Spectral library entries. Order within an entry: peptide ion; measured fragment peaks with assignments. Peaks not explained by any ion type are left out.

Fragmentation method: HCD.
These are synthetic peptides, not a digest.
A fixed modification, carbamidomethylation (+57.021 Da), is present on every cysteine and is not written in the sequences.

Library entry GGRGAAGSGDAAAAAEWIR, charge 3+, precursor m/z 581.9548
picco 156.077: 14 "b4-NH3++"
picco 159.092: 28 "Imm-W"
picco 175.119: 66 "y1+"
picco 393.679: 27 "b10++"
picco 420.192: 25 "b11-H2O++"
picco 429.199: 16 "b11++"
picco 470.247: 28 "b6+"
picco 474.282: 33 "y3+"
picco 527.268: 16 "b7+"
picco 603.325: 28 "y4+"
picco 674.366: 64 "y5+"
picco 745.398: 71 "y6+"
picco 786.349: 100 "b10+"
picco 816.436: 57 "y7+"
picco 857.389: 28 "b11+"
picco 887.467: 32 "y8+"
picco 928.424: 19 "b12+"
How sure: 0.99

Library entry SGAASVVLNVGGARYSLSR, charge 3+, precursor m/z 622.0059
picco 117.066: 6 "a2+"
picco 136.076: 3 "Imm-Y"
picco 143.082: 3 "internal AA"
picco 145.061: 30 "b2+"
picco 159.076: 3 "internal AS"
picco 159.113: 7 "internal SV-CO"
picco 171.149: 3 "internal VV-CO"
picco 175.119: 15 "y1+"
picco 185.165: 6 "internal VL-CO"
picco 186.124: 5 "internal NV-CO"
picco 187.108: 8 "internal SV"
picco 198.087: 4 "b3-H2O+"
picco 199.143: 3 "internal VV"
picco 212.104: 3 "internal AAS-H2O"
picco 213.160: 4 "internal VL"
picco 214.118: 3 "internal NV"
picco 216.098: 46 "b3+"
picco 228.134: 8 "internal LN"
picco 230.113: 3 "internal AAS"
picco 259.140: 3 "a4+"
picco 269.124: 3 "b4-H2O+"
picco 286.176: 7 "internal SVV"
picco 287.135: 8 "b4+"
picco 327.203: 7 "internal VLN"
picco 356.154: 6 "b5-H2O+"
picco 374.167: 3 "b5+"
picco 455.225: 5 "b6-H2O+"
picco 462.267: 3 "y4+"
picco 483.759: 6 "y9++"
picco 533.295: 7 "y10++"
picco 581.803: 4 "y11-NH3++"
picco 590.315: 24 "y11++"
picco 625.330: 5 "y5+"
picco 637.852: 3 "y12-H2O++"
picco 638.351: 3 "y12-H2O++ iso1"
picco 646.857: 55 "y12++"
picco 687.387: 5 "y13-H2O++"
picco 696.391: 100 "y13++"
picco 737.419: 3 "y14-NH3++"
picco 745.926: 48 "y14++"
picco 780.436: 8 "y15-H2O++"
picco 789.441: 79 "y15++"
picco 815.956: 6 "y16-H2O++"
picco 824.960: 32 "y16++"
picco 860.478: 5 "y17++"
picco 892.459: 5 "y8-NH3+"
picco 949.484: 25 "y9-NH3+"
picco 966.511: 3 "y9+"
picco 1048.553: 7 "y10-NH3+"
picco 1162.596: 10 "y11-NH3+"
picco 1275.680: 7 "y12-NH3+"
How sure: 0.99

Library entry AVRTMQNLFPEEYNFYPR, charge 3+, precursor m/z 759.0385
picco 101.071: 7 "Imm-Q"
picco 120.081: 100 "Imm-F"
picco 136.076: 43 "Imm-Y"
picco 143.118: 7 "a2+"
picco 175.119: 35 "y1+"
picco 199.107: 18 "internal PE-CO"
picco 227.103: 20 "internal PE"
picco 255.146: 12 "y2-NH3+"
picco 272.171: 21 "y2+"
picco 356.147: 16 "internal PEE"
picco 435.237: 12 "y3+"
picco 559.304: 11 "b5+"
picco 582.307: 9 "y4+"
picco 687.362: 23 "b6+"
picco 696.349: 13 "y5+"
picco 773.408: 14 "a7+"
picco 801.406: 65 "b7+"
picco 859.411: 24 "y6+"
picco 886.495: 50 "a8+"
picco 914.487: 31 "b8+"
picco 988.453: 23 "y7+"
picco 1033.564: 30 "a9+"
picco 1061.556: 13 "b9+"
picco 1117.503: 19 "y8+"
picco 1214.548: 69 "y9+"
How sure: 0.99